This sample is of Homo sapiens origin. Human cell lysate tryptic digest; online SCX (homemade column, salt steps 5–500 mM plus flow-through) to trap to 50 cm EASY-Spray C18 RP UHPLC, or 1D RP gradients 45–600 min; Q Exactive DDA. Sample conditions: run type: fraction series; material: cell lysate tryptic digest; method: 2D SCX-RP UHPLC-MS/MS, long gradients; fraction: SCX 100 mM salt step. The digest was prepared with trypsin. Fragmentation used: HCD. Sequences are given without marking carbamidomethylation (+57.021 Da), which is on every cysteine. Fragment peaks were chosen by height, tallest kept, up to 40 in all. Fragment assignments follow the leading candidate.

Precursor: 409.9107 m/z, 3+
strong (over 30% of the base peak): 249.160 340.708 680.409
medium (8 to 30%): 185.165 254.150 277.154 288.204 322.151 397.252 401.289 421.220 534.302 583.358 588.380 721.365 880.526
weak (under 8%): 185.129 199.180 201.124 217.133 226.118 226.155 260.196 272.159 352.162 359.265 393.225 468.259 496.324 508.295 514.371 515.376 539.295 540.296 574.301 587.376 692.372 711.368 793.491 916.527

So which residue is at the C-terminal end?
K = lysine.

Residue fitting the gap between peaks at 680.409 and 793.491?
Observed 113.082, residue mass 113.084, matched to leucine or isoleucine (L/I).

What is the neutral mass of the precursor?
Mass (neutral) 1226.710 Da, computed as (m/z − 1.00728) × 3.

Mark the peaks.
260.196 y2+ +LK, 359.265 y3+ +V, 496.324 y4+ +H, 583.358 y5+ +S, 680.409 y6+ +P, 340.708 y6++, 793.491 y7+ +L, 397.252 y7++, 880.526 y8+ +S, 277.154 b2+ +YL, 249.160 a2+, 185.129 internal LA, 201.124 internal SL, 254.150 internal LAS-H2O, 272.159 internal LAS, 322.151 internal PSH, 421.220 internal PSHV, 534.302 internal PSHVL

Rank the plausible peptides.
YLASLPSHVLK
P(correct): 0.99
Also possible: n/a